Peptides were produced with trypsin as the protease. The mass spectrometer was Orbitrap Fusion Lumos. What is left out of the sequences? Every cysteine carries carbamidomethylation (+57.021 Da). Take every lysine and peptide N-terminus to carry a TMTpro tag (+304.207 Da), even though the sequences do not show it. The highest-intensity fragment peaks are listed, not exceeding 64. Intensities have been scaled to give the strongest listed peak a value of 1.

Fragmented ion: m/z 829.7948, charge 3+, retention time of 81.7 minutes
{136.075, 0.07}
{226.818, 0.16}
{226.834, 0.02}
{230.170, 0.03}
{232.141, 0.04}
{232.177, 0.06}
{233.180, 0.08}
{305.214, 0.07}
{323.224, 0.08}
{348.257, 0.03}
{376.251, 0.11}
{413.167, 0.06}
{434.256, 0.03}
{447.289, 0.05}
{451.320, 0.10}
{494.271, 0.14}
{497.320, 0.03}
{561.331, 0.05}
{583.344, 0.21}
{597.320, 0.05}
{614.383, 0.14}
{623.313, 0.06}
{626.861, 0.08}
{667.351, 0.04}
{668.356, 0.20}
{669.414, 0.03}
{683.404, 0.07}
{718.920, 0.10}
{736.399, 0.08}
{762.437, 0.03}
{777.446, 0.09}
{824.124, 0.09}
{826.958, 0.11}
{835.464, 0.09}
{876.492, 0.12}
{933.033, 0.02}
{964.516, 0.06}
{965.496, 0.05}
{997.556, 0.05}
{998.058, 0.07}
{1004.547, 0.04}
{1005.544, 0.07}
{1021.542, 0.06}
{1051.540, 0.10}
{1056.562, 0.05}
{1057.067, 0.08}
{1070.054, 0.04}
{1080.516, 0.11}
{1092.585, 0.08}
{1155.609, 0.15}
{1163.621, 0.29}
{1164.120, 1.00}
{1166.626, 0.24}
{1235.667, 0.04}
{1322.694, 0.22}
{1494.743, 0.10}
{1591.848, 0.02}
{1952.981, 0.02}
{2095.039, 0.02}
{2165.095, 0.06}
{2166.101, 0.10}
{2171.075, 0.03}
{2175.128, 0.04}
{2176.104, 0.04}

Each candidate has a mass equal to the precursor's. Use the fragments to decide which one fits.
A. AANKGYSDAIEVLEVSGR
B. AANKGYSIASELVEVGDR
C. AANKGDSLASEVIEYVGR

Choice C (AANKGDSLASEVIEYVGR).

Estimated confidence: 0.99
Peak annotations:
- immonium Y, 136.075
- y2, 232.141
- tag ion, 305.214
- a1, 348.257
- b1, 376.251
- b2, 447.289
- y4, 494.271
- b4++, 497.320
- b3, 561.331
- b6++, 583.344
- y5, 623.313
- b7++, 626.861
- b8++, 683.404
- b9++, 718.920
- y6, 736.399
- b10++, 762.437
- precursor-NH3+++, 824.124
- b11++, 826.958
- y7, 835.464
- b12++, 876.492
- b13++, 933.033
- y8, 964.516
- b14++, 997.556
- b14++ M+1, 998.058
- y9, 1051.540
- y17++, 1056.562
- y17++ M+1, 1057.067
- y11, 1235.667
- y12, 1322.694
- y14, 1494.743